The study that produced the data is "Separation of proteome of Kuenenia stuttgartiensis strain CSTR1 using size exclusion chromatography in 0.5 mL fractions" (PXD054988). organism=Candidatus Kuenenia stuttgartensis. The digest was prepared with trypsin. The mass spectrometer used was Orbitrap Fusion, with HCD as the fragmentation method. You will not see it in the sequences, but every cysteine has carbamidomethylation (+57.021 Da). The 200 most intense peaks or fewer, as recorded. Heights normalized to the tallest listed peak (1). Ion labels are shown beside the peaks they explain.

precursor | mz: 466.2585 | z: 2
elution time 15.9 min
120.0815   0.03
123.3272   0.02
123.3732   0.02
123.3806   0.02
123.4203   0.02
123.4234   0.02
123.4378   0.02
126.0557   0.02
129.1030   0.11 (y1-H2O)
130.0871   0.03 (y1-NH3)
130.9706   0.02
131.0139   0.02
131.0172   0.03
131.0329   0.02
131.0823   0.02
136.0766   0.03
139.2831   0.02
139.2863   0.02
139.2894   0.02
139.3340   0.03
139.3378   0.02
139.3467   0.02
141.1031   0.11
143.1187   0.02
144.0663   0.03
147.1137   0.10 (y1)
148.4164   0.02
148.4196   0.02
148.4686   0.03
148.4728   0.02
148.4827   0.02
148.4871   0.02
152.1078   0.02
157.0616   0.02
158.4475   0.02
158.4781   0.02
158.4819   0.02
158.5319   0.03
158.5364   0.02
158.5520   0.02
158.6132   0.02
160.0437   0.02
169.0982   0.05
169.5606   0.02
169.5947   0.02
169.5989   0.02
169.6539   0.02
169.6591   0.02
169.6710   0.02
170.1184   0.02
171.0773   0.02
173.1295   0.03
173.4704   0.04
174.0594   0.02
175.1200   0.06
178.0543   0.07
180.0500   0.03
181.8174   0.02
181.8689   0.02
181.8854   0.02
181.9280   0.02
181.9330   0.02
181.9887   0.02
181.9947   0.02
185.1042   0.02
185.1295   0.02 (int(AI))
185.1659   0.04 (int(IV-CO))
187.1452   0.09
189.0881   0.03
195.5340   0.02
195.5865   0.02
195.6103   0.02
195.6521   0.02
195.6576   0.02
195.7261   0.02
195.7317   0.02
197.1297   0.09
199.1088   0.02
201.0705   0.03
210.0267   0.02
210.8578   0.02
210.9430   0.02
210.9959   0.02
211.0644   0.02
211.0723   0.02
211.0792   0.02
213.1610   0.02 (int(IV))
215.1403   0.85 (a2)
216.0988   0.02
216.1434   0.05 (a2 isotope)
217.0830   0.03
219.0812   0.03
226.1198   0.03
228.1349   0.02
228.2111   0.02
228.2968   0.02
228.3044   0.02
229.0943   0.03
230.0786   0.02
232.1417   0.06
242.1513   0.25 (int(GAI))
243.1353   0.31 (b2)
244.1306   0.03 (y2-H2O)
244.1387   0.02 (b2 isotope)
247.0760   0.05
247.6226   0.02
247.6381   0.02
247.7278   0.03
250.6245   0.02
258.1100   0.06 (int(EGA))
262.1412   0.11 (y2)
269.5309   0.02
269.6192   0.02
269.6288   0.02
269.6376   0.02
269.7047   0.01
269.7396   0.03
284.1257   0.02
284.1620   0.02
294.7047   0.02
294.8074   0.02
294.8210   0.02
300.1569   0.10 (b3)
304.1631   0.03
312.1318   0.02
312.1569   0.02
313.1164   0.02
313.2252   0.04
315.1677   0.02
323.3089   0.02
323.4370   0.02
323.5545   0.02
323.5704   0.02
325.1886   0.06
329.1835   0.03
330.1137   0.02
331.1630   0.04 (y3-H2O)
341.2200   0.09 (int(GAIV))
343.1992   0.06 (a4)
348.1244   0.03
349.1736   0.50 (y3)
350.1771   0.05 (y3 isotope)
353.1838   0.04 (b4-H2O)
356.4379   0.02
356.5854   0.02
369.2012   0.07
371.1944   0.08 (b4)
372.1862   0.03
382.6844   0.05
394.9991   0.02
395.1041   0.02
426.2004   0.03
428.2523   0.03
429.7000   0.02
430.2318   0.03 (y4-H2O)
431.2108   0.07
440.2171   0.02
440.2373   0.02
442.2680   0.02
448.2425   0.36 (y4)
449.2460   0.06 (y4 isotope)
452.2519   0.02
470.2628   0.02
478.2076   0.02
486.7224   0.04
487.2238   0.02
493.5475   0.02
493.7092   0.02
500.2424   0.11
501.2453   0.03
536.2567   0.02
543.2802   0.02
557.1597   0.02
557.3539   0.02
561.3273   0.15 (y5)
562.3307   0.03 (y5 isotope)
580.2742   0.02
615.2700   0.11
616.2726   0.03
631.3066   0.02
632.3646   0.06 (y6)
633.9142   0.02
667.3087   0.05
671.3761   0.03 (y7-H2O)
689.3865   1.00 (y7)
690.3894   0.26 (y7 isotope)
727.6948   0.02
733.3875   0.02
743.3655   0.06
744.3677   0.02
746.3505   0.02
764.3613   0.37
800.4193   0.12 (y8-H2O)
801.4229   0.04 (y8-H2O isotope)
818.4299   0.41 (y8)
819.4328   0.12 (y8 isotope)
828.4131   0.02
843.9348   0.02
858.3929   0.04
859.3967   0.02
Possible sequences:
  LEGAIVSDK | 99%
Mods: none; Elemental formula: C40H70N10O15; Calculated mass: 930.5022 Da; Precursor error: +0.3 ppm; Explained intensity: 55%; Backbone bonds with an ion: 8 of 8; From protein: Dissimilatory sulfite reductase (Desulfoviridin), alpha and beta subunits (asrC, Q1Q5M8); Protein positions: 184-192; Protein's organism: Kuenenia stuttgartiensis; Measured neutral mass: 930.502 Da; Cleavage: one end was not made by the enzyme; Order taken from the database: none